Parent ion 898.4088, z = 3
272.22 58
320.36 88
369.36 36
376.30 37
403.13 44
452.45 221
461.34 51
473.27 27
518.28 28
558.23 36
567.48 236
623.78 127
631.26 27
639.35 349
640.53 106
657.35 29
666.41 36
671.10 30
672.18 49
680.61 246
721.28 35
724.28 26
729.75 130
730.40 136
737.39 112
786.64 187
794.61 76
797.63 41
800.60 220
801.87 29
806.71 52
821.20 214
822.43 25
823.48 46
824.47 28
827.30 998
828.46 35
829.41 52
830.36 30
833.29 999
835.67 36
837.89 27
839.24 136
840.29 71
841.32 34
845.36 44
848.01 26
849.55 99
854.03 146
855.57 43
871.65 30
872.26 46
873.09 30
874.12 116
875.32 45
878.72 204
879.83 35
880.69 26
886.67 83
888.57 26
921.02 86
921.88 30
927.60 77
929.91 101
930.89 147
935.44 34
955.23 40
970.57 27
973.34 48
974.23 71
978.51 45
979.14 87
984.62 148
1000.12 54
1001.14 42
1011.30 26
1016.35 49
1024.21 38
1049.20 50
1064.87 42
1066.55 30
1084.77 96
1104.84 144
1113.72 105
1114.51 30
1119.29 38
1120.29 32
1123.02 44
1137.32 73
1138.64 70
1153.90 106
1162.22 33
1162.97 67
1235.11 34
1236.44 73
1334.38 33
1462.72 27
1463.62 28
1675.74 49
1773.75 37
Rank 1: (+229.16)-GRLTPS(+79.97)PDIIVLS(+79.97)DNEASS(+79.97)PR
Confidence: 70%
Not ruled out: (+229.16)-GRLTPS(+79.97)PDIIVLS(+79.97)DNEAS(+79.97)SPR - 15%; (+229.16)-GRLT(+79.97)PSPDIIVLS(+79.97)DNEASS(+79.97)PR - 10%
The fragments leave the site open.
Protein's organism: Homo sapiens
Peak labels for the leading candidate:
mz,ion
272.22,y2
320.36,b4-H2O 2+
452.45,b6-H2O 2+
518.28,b8-H3PO4 2+
567.48,b8 2+
623.78,b9 2+
631.26,b10-H3PO4 2+
639.35,b4-H2O
640.53,b4-H2O isotope
657.35,b4
680.61,b10 2+
724.28,y12 2+
729.75,b11 2+
737.39,b5-NH3 or b12-H3PO4 2+
786.64,b12 2+
821.20,b13-H3PO4 2+
823.48,b6-H3PO4
824.47,b6-H3PO4 isotope
837.89,y15-H3PO4 2+
878.72,b14-H3PO4 2+
886.67,y15 2+
927.60,b14 2+
935.44,b15-H3PO4 2+
955.23,y8
984.62,b15 2+
1000.12,b16-H3PO4 2+
1049.20,b16 2+
1084.77,b17 2+
1236.44,y11-H3PO4
1334.38,y11
1462.72,y13-H3PO4
1463.62,y13-H3PO4 isotope
1675.74,y14

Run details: Species sampled: Homo sapiens. Experimental condition: strain: HEK293T; material: cells; extract: phosphopeptide enrichment (Fe-NTA); fraction: 2. Peptides were generated by digestion with trypsin. Acquisition: CID on Orbitrap Fusion Lumos. Fragment m/z values are accurate only to about 0.5.